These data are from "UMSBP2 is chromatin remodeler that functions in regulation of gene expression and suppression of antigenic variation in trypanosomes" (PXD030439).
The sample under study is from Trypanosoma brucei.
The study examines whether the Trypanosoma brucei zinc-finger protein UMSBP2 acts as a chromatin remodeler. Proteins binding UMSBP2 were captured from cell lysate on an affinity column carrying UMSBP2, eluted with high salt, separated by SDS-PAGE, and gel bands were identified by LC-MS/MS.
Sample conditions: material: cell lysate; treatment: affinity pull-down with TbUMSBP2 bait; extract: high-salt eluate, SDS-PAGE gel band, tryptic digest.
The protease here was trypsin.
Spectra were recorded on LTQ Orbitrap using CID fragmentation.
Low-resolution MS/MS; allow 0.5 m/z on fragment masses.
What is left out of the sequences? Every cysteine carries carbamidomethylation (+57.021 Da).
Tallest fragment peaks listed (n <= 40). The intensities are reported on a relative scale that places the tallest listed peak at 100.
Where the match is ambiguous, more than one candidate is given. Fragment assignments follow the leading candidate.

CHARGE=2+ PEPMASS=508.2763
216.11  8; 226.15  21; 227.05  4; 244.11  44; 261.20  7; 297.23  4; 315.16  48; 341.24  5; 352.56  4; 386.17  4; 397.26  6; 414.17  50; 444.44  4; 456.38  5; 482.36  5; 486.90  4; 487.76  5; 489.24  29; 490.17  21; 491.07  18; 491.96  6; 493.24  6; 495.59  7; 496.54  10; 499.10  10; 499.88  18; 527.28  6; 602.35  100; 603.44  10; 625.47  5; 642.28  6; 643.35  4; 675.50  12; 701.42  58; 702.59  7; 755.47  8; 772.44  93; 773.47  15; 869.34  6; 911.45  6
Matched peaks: {"y2": 261.20, "y4": 489.24, "y5": 602.35, "y6": 701.42, "y7": 772.44, "b2": 244.11, "b3": 315.16, "b4": 414.17, "b5": 527.28, "b6": 642.28, "b8": 869.34, "b2-H2O": 226.15, "b3-H2O": 297.23, "b4-NH3": 397.26, "a2": 216.11, "a4": 386.17, "prec-H2O++": 499.10, "y5 M+1": 603.44, "y6 M+1": 702.59, "y7 M+1": 773.47}
Ranking:
1) NEAVLDINK [99%]
PTMs: none
Formula: C43H74N12O16
Theoretical neutral mass: 1014.5346 Da
Error: +3.4 ppm
Bond coverage: 7 of 8
Species: Trypanosoma brucei
Observed mass: 1014.538 Da
Residues whose order the peaks leave open: N1-E2